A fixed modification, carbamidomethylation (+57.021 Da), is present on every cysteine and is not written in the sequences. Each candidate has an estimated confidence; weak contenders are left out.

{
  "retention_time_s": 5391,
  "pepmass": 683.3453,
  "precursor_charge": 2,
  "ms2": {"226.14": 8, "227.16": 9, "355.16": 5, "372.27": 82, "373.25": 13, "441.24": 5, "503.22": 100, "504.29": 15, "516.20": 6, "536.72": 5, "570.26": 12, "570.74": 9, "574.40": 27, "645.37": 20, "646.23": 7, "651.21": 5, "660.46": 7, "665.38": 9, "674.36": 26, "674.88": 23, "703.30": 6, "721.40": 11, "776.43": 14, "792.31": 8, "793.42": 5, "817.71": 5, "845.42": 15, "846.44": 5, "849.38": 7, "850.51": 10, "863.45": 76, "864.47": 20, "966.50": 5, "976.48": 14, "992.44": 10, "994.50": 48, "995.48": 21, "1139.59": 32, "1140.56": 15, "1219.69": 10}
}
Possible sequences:
#1 LLFESMAAMPQK [secure, 99%]
Mods: none
Calculated monoisotopic mass: 1364.6832 Da
Explained intensity: 84%
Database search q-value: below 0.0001
Protein match: NAD(P)(+)--arginine ADP-ribosyltransferase (AB1Y20_013272, A0AB34IL50)
Organism: Prymnesium parvum
Residues the ladder does not order: A8-M9, P10-Q11
Marked peaks: 372.27 is y3, 574.40 is y5, 645.37 is y6, 776.43 is y7, 863.45 is y8, 992.44 is y9, 1139.59 is y10, 570.26 is y10++, 227.16 is b2, 721.40 is b6, 792.31 is b7, 994.50 is b9, 1219.69 is b11, 355.16 is y3-NH3, 703.30 is b6-H2O, 976.48 is b9-H2O, 966.50 is a9, 503.22 is y4 or b4, 845.42 is b8-H2O or y8-H2O, 674.36 is parent-H2O++, 373.25 is y3 isotope, 646.23 is y6 isotope, 793.42 is b7 isotope, 864.47 is y8 isotope, 995.48 is b9 isotope, 1140.56 is y10 isotope

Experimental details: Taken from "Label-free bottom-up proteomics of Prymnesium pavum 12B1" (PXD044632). Taxonomy: Prymnesium parvum. Conditions of this sample: strain: 12B1; material: lyophilized cell pellet; extract: tryptic peptides (urea/SDS lysate). Proteolysis was carried out with trypsin. Tandem mass spectra were obtained on Orbitrap Fusion by means of CID fragmentation. Fragment m/z values are accurate only to about 0.5.